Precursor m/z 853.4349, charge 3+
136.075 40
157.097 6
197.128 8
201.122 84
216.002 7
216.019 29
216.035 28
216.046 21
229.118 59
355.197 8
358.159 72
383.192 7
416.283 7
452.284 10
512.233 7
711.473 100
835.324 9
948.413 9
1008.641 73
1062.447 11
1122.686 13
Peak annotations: y4 at 416.283, y7 +PVV at 711.473, y10 +PSI at 1008.641, y11 +N at 1122.686, b2 +DI at 229.118, b3 +E at 358.159, a2 at 201.122, internal GV at 157.097, internal PV at 197.128, internal PEGV at 383.192, internal PVVGV at 452.284, internal PEGVE at 512.233
Sequence: DIEM[+15.9949]PEGVEC[+57.0215]FLNPSIPVVGVIK
P(correct): 90%
Competing matches: none close
Modified residues: oxidation on M4 and carbamidomethylation on C10; Explained intensity: 73%; Bonds covered: 6 of 22; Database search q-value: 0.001; Order not fixed by the main ion series: D1-I2, M4-L12, P14-I16, P17-V19, G20-K23

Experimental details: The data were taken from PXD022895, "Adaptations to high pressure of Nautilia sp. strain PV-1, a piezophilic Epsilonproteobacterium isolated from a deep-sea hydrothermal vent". This sample is of Nautilia sp. PV-1 origin. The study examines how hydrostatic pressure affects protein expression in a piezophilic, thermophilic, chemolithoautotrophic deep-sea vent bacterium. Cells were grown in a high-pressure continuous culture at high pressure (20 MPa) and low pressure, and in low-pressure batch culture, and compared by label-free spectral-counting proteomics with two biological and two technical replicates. The sample: strain: PV-1; material: cells; genome: NZ_CP026530. Digestion: trypsin. Analysis was carried out on Q Exactive HF.